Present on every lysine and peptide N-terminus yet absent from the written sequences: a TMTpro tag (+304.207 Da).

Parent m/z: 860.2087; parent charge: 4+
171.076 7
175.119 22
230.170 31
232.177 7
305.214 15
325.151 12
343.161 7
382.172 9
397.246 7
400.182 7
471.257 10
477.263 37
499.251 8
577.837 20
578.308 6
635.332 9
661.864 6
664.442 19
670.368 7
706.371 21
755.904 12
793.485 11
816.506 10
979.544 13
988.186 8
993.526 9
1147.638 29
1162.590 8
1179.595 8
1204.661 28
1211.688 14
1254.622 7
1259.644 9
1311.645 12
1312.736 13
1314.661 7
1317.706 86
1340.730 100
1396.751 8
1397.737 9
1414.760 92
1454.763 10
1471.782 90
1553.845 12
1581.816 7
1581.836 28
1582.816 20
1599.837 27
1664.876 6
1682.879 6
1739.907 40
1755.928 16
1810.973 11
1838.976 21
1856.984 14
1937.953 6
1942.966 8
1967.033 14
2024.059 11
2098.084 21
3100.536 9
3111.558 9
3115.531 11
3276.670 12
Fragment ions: nothing assigned
Peptide call: none found
Measured neutral mass: 3436.806 Da

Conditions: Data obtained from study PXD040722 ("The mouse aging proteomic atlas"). The biological material was derived from Mus musculus. Sample conditions: strain: C57BL/6J; genotype: wild type; mixed in run: ages 6, 15, 24 and 30 months. The protein sample was treated with trypsin for digestion. Data acquired on Orbitrap Fusion Lumos.